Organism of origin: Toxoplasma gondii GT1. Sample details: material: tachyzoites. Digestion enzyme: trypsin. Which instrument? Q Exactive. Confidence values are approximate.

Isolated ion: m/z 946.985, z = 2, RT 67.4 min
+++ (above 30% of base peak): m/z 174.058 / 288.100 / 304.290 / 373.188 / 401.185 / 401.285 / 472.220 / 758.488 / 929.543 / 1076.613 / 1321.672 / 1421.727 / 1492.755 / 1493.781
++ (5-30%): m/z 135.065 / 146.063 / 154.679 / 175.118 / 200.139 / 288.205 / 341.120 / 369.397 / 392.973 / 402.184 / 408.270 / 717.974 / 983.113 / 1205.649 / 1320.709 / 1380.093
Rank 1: [Acetyl]-MNIATDEFGNPFIILR
ID confidence: almost certain
Mods: acetylation on the N-terminus
Formula: C86H133N21O25S
Matched intensity: 70%
Source protein: T-complex protein 1 subunit epsilon (TGGT1_202370, A0A125YJE9)
Protein positions: 1-16
Species: Toxoplasma gondii
Neutral mass: 1891.955 Da
Peak assignments: a1 146.06, b1 174.06, y1 175.12, b2 288.10, y2 288.21, a3 373.19, b3 401.19, y3 401.29, b4 472.22, y6 758.49, y8 929.54, y9 1076.61, y10 1205.65, y11 1320.71, y12 1421.73, y13 1492.76